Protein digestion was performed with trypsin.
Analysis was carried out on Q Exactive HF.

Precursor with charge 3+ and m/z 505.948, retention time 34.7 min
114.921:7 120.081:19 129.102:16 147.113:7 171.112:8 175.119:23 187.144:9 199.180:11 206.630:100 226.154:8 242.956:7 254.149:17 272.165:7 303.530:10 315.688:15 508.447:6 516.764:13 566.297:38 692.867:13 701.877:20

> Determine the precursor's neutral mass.
From (m/z − 1.00728) × 3 we get 1514.822 Da.

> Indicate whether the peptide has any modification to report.
The answer is no.

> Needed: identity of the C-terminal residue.
R, arginine.

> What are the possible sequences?
IGTIVTWDGRLER
Assignment confidence: almost certain, 99%

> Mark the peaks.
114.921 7 n/a
120.081 19 n/a
129.102 16 n/a
147.113 7 n/a
171.112 8 b2
175.119 23 y1
187.144 9 n/a
199.180 11 n/a
206.630 100 n/a
226.154 8 n/a
242.956 7 n/a
254.149 17 b3-H2O
272.165 7 b3
303.530 10 n/a
315.688 15 y5^2
508.447 6 n/a
516.764 13 y8^2
566.297 38 y9^2
692.867 13 y12-H2O^2
701.877 20 y12^2

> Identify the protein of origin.
Peptidase M42 (PFDSM3638_07795, A0A5C0XWJ6), residues 153 to 165.

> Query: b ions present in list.
b2 and b3.

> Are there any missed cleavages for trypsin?
Cleavage was missed after R10, for a total of 1.

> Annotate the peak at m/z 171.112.
The ion observed at m/z 171.112 is b2. It represents the first 2 residues (IG), charge 1+.